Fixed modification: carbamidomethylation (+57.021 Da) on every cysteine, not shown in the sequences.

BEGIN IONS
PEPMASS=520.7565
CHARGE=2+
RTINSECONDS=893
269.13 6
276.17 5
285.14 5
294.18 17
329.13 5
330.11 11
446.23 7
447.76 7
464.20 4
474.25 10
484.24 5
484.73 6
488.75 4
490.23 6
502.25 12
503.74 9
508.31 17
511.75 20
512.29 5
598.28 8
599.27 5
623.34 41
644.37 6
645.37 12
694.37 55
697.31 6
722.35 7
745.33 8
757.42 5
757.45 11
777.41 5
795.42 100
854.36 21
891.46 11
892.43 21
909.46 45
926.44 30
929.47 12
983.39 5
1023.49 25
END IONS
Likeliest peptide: MNTADTLFK (0.99)
Protein: Outer spore wall protein 7 (OSW7, P43611) | Position in protein: 485-493 | Observed mass: 1039.498 Da | Residues the ladder does not order: T6-L7, F8-K9
Fragment annotation: {"795.42": "y_7", "694.37": "y_6", "909.46": "y_8", "623.34": "y_5", "892.43": "y_8-NH3", "511.75": "parent-H2O²⁺", "508.31": "y_4", "294.18": "y_2", "330.11": "b_3-NH3", "891.46": "y_8-H2O", "446.23": "y_8-H2O²⁺", "276.17": "y_2-H2O", "329.13": "b_3-H2O", "777.41": "y_7-H2O"}

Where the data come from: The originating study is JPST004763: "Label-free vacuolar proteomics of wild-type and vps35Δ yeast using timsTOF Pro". Sample origin: Saccharomyces cerevisiae. Sample details: strain: BY4741; material: isolated vacuoles; genotype: vps35 deletion; time: stationary phase. Cleaved with trypsin. Acquisition was done on timsTOF Pro.